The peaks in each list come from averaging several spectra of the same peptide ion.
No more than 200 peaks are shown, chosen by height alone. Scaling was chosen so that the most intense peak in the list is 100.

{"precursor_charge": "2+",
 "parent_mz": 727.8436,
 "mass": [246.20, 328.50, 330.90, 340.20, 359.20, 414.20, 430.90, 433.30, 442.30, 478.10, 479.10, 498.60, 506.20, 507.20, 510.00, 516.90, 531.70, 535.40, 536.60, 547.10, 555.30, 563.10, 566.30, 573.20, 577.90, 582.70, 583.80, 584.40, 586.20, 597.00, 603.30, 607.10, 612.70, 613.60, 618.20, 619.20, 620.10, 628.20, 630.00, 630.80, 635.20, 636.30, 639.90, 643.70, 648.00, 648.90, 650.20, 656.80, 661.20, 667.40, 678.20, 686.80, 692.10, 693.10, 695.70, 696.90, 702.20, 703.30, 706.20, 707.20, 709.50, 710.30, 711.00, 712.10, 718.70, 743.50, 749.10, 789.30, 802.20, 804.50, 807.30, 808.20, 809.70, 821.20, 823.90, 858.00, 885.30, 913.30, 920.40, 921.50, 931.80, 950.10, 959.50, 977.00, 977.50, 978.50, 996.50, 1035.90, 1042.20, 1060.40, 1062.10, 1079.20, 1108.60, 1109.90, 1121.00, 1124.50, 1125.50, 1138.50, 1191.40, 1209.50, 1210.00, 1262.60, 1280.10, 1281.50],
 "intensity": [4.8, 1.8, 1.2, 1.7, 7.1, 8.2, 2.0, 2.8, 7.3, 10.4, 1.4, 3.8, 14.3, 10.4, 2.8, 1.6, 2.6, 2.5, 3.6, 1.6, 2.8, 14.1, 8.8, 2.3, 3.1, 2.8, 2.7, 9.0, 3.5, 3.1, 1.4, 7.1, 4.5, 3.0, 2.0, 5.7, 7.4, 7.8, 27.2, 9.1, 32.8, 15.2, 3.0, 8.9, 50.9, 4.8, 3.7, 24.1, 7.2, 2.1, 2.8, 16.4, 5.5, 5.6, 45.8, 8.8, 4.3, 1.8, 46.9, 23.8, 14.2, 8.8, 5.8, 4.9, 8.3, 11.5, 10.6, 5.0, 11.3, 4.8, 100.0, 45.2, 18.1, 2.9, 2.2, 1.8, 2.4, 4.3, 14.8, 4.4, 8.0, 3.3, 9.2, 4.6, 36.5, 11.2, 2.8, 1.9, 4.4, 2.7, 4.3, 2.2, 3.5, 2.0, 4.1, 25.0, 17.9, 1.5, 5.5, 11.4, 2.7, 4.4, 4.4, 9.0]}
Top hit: AAGMM(+15.99)GLTAEM(+15.99)LAR
How sure: highly likely
Mods: oxidation on M5 and oxidation on M11 | Molecular formula: C58H103N17O20S3 | Calculated monoisotopic mass: 1453.6727 Da | Explained intensity: 56% | Cleavages seen: 11 of 13 | Order taken from the database: A13-R14
Peak annotations:
807.30,y7
648.00,b7 or y12-H2O++
706.20,y6
808.20,y7 isotope
977.50,y9
635.20,y5
1124.50,y10
656.80,y12++
707.20,y6 isotope
1125.50,y10 isotope
636.30,y5 isotope
920.40,y8
506.20,y4
1209.50,b12
802.20,b9-H2O
978.50,y9 isotope
749.10,b8
478.10,b5
959.50,y9-H2O
718.70,precursor-H2O++
628.20,y11++
359.20,y3
1191.40,b12-H2O
789.30,y7-H2O
246.20,y2
921.50,y8 isotope
618.20,y5-NH3
479.10,b5 isotope

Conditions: Source species: Escherichia coli. Fragmented by CID. Fragment masses are of low resolution, good to about 0.5 m/z.